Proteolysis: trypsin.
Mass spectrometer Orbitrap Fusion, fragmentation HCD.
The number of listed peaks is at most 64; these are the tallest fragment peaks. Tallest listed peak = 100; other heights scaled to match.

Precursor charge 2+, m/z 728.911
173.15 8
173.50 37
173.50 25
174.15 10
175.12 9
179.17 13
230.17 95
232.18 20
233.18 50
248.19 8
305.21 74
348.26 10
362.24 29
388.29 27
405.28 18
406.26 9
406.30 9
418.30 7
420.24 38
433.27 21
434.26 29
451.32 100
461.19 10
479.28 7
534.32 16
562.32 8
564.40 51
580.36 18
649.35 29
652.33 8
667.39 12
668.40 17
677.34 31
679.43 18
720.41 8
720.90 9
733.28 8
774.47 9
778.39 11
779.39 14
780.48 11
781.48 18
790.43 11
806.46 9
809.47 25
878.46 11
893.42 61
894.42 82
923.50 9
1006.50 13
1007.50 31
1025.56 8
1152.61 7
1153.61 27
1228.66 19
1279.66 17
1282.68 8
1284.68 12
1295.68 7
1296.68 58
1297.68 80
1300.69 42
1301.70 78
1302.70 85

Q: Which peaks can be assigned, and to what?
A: 451.32 is y1 | 305.21 is whole tag | 893.42 is b6 | 564.40 is y2 | 649.35 is b4 | 362.24 is b1 | 433.27 is b2 | 679.43 is y3 | 405.28 is a2 | 534.32 is b3 | 1006.50 is b7 | 778.39 is b5 | 923.50 is y5

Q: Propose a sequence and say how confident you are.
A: [+304.2071]-GATDEDIK[+304.2071]
Assignment confidence: 99%

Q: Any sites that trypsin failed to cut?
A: None.

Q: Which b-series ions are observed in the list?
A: b1, b2, b3, b4, b5, b6 and b7.

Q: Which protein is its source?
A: DnaJ (Hsp40) homolog, subfamily B, member 4 (Dnajb4, A0A9K3Y755), residues 14 to 21.